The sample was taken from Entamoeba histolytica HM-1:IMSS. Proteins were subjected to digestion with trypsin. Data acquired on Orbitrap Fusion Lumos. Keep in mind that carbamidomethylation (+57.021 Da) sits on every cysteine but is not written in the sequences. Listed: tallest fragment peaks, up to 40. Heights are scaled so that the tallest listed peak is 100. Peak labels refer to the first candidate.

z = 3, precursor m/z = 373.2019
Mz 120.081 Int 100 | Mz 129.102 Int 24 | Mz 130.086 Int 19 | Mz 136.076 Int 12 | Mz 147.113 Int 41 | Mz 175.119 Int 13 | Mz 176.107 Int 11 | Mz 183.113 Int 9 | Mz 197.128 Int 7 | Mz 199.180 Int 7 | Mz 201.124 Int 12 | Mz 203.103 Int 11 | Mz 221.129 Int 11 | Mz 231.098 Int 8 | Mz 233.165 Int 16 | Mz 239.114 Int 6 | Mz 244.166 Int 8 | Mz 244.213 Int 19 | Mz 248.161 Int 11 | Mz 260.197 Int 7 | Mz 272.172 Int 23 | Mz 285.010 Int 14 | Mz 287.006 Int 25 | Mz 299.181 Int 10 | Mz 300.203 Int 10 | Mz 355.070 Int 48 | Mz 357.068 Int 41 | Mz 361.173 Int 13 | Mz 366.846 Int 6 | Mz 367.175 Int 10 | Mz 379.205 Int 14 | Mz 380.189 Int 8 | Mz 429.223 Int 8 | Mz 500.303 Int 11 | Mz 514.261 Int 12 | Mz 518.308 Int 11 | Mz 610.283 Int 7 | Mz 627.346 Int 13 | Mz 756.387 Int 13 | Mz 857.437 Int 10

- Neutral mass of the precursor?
  1116.584 Da [(m/z − 1.00728) × 3].

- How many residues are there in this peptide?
  9 amino acid residues.

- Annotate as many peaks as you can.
    147.113 y1
  248.161 y2
  514.261 y4
  627.346 y5
  756.387 y6
  857.437 y7
  429.223 y7²⁺
  129.102 y1-H2O
  130.086 y1-NH3
  233.165 a2
  120.081 immonium F

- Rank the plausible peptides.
  LFTELHETK
Confidence in the match: high, 99%
Also possible: n/a

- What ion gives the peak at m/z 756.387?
  The ion y6 gives the peak at m/z 756.387; it corresponds to the last 6 residues (ELHETK), charge 1+.

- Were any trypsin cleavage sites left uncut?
  None were missed.